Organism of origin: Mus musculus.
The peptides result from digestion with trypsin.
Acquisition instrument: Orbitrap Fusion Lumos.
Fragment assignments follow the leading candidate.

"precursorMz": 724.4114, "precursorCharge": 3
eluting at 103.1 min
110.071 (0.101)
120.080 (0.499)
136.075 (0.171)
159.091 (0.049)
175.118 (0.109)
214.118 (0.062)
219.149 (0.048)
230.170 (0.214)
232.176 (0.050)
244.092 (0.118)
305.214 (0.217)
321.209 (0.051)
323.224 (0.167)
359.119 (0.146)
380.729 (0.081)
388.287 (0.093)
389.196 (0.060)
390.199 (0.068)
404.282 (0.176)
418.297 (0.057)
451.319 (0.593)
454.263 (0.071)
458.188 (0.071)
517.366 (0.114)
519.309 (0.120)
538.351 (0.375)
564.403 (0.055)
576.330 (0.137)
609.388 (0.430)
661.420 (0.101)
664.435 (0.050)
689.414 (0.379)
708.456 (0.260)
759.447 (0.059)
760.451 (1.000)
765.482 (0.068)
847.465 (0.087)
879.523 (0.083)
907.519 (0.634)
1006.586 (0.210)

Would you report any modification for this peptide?
Yes (a TMTpro tag on the N-terminus and a TMTpro tag on K15).

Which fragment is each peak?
{"y1": 451.319, "y2": 538.351, "y3": 609.388, "y4": 708.456, "b1": 404.282, "b2": 519.309, "b3": 576.330, "b4": 689.414, "b5": 760.451, "b6": 907.519, "b7": 1006.586, "a4": 661.420, "a6": 879.523, "int. VN": 214.118, "int. NE": 244.092, "int. NED": 359.119, "int. VNED": 458.188, "imm(F)": 120.080, "whole tag": 305.214}

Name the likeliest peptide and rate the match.
[+304.2071]-VDGLAFVNEDVVASK[+304.2071] (99%)

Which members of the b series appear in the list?
b1, b2, b3, b4, b5, b6 and b7.

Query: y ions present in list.
y1, y2, y3 and y4.

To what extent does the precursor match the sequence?
The error is -0.3 ppm relative to the theoretical m/z of 724.4116.

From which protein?
Leucine-rich repeat and WD repeat-containing protein 1 (LRWD1, Q8BUI3), residues 502 to 516.